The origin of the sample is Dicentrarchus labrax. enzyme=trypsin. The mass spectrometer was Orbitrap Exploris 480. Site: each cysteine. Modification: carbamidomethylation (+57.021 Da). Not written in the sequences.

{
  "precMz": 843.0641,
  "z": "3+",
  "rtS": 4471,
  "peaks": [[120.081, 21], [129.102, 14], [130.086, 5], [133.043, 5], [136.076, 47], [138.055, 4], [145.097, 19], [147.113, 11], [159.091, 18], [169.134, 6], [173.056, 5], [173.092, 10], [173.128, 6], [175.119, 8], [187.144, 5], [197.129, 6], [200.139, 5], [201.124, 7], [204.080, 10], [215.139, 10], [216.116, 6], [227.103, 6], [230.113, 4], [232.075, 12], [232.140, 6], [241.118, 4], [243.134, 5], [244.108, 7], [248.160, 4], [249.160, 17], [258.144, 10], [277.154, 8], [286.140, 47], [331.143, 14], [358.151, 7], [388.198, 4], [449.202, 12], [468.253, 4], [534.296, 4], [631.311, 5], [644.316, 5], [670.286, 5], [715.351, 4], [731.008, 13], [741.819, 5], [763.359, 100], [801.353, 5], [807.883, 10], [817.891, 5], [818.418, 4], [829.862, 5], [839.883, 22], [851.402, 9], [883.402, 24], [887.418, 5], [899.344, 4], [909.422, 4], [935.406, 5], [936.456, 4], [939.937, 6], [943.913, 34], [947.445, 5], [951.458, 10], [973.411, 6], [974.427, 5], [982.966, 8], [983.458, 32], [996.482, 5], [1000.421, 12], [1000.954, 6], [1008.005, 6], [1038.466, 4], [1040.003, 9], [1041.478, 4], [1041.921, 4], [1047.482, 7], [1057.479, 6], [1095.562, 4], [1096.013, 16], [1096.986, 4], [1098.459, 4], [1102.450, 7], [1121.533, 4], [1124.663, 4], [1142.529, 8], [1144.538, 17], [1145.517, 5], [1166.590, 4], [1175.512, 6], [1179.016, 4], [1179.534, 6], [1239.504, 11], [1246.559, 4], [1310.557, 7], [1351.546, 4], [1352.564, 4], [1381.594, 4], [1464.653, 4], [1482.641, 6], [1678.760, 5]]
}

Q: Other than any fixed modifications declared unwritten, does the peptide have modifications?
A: Yes. Present: oxidation on M21.

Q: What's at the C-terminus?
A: It is lysine (K).

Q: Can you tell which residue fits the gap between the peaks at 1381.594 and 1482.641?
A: For a gap of 101.047, the match is threonine (T), with residue mass 101.048.

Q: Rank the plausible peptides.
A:
* DGLYLSLSPVTAAHEGEYACM[+15.9949]VK, confident, 99%

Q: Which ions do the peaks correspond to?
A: {"129.102": "y1-H2O", "130.086": "y1-NH3", "133.043": "immonium C(cam)", "136.076": "immonium Y", "147.113": "y1", "173.056": "b2", "258.144": "a3", "286.140": "b3", "449.202": "b4", "631.311": "b6-H2O", "741.819": "y13^2+", "807.883": "y15-CH4SO^2+", "839.883": "y15^2+", "851.402": "y16-CH4SO^2+", "883.402": "y16^2+", "939.937": "y17^2+", "951.458": "y18-CH4SO^2+", "973.411": "y8", "983.458": "y18^2+", "1008.005": "y19-CH4SO^2+", "1040.003": "y19^2+", "1102.450": "y9", "1121.533": "y20^2+", "1175.512": "y10-CH4SO", "1239.504": "y10", "1246.559": "y11-CH4SO", "1310.557": "y11", "1381.594": "y12", "1482.641": "y13", "1678.760": "y15"}

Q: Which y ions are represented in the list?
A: y1, y8, y9, y10, y11, y12, y13, y15, y16, y17, y18, y19 and y20.

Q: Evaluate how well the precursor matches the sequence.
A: Using the theoretical m/z of 843.0663, one obtains an error of -2.6 ppm.

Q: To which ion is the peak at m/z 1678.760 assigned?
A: Identity of m/z 1678.760: y15 - the last 15 residues (PVTAAHEGEYACMVK), charge 1+.